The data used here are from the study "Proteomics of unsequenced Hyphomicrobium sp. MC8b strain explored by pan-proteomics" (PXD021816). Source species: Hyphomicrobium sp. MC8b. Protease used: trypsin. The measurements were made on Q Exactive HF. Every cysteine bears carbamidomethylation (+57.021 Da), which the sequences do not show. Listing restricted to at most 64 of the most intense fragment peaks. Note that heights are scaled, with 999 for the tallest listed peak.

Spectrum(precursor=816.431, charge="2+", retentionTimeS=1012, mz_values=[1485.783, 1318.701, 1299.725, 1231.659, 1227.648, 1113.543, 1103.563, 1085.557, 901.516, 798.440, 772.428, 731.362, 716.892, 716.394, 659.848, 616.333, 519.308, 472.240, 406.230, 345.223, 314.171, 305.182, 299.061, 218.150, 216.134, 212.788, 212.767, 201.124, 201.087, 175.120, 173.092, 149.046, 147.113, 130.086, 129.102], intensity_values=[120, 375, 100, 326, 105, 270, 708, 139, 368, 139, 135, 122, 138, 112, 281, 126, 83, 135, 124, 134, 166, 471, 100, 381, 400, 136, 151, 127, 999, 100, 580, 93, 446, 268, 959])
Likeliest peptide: AELSKSDRPELTSAK (0.99)
Modified residues: none | Chemical formula: C68H118N20O26 | Explained intensity: 86% | Bonds covered: 11 of 14 | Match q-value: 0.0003 | Precursor neutral mass: 1630.847 Da
Peak identities: 129.102 [y(1)-H2O] | 130.086 [y(1)-NH3] | 147.113 [y(1)] | 173.092 [a(2)] | 201.087 [b(2)] | 201.124 [y(2)-NH3] | 216.134 [SK internal] | 218.150 [y(2)] | 305.182 [y(3)] | 314.171 [b(3)] | 406.230 [y(4)] | 519.308 [y(5)] | 616.333 [b(6)] | 659.848 [y(12)++] | 716.394 [y(13)++] | 716.892 [y(13)++ isotope] | 731.362 [b(7)] | 901.516 [y(8)] | 1085.557 [y(10)-H2O] | 1103.563 [y(10)] | 1113.543 [b(10)] | 1231.659 [y(11)] | 1318.701 [y(12)] | 1485.783 [b(14)]